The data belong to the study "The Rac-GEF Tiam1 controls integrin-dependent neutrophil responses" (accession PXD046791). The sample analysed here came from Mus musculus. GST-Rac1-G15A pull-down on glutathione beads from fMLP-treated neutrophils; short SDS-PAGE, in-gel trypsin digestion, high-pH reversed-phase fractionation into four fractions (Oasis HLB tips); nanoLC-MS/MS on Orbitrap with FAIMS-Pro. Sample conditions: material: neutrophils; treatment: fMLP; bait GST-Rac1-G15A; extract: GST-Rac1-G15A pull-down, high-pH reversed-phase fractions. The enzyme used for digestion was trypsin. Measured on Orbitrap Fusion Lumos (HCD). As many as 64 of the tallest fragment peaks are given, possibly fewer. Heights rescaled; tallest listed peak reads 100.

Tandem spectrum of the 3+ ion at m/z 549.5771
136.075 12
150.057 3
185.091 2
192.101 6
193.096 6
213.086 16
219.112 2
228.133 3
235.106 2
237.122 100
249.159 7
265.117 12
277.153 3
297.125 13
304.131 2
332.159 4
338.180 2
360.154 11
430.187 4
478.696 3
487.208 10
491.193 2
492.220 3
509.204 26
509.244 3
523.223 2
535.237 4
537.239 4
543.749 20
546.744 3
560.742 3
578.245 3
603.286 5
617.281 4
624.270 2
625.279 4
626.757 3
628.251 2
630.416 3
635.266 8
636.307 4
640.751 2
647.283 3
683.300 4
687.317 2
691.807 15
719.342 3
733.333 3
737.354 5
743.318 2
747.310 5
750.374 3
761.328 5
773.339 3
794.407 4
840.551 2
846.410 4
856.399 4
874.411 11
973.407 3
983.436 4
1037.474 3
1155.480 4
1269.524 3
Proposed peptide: TYLNGDHVTHPDFM
Confidence: 0.99
Modifications: none
Chemical formula: C73H103N19O23S
Calculated mass: 1645.7195 Da
Mass error: -6.1 ppm
Bond coverage: 9 of 13
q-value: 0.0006
From protein: Glutathione S-transferase class-mu 26 kDa isozyme (P08515)
Observed mass: 1645.709 Da
Peptide ends: one end was not made by the enzyme
Fragment annotation: [(237.122, "a2"), (509.204, "y4"), (213.086, "int(PD)"), (691.807, "y12^2"), (297.125, "y2"), (136.075, "Imm-Y"), (265.117, "b2"), (360.154, "int(PDF)"), (635.266, "y11^2"), (249.159, "int(YL-28)"), (747.310, "y6"), (1155.480, "y10"), (983.436, "y8"), (683.300, "y12-17^2"), (578.245, "y10^2"), (492.220, "y8^2"), (228.133, "int(LN)"), (1269.524, "y11"), (150.057, "y1"), (626.757, "y11-17^2"), (773.339, "y13^2"), (277.153, "int(YL)"), (491.193, "y4-18"), (338.180, "int(HVT)"), (628.251, "y5-18"), (185.091, "int(PD-28)")]